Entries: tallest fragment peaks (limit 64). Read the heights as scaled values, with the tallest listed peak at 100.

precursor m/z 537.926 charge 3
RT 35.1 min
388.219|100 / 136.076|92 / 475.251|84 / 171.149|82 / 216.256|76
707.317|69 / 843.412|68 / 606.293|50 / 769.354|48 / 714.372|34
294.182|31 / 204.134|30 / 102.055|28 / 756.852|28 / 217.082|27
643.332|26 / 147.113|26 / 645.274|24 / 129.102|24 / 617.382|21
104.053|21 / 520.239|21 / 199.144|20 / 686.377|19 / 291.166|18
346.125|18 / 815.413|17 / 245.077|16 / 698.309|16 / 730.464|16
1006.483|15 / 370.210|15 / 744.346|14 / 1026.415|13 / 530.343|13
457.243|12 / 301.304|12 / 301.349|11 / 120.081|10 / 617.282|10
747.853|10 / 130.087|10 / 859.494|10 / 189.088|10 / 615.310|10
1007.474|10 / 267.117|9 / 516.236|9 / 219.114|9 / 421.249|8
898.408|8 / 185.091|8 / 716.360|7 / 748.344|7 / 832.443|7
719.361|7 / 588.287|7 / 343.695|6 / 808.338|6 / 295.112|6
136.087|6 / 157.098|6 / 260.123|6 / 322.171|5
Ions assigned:
147.113  y1 +K
204.134  y2 +G
291.166  y3 +S
388.219  y4 +P
475.251  y5 +S
606.293  y6 +M
769.354  y7 +Y
707.317  y13(2+)
756.852  y14(2+) +V
199.144  b2 +VV
643.332  b6
322.171  b6(2+)
714.372  b7 +A
843.412  b8 +E
1006.483  b9 +Y
129.102  y1-H2O
130.087  y1-NH3
370.210  y4-H2O
457.243  y5-H2O
588.287  y6-H2O
698.309  y13-H2O(2+)
747.853  y14-H2O(2+)
748.344  y14-NH3(2+)
171.149  a2
686.377  a7
157.098  int. SP-CO
185.091  int. SP
267.117  int. YM-CO
295.112  int. YM
102.055  Imm-E
104.053  Imm-M
136.076  Imm-Y
Matches:
1. VVCRANAEYMSPSGK, 0.99
Modifications: none
Elemental formula: C67H110N20O22S2
Theoretical neutral mass: 1610.7545 Da
Explained intensity: 68%
Organism: Mus musculus

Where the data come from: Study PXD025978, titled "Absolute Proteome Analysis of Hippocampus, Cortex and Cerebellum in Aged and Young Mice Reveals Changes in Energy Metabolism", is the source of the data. Sample species: Mus musculus. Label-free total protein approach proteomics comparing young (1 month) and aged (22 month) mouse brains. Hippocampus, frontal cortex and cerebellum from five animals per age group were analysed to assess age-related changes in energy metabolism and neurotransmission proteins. Recorded for this sample: strain: C57BL/10J; extract: SDS lysate, MED FASP LysC and trypsin digest. enzyme=trypsin. Acquisition details: instrument Q Exactive HF, fragmentation HCD.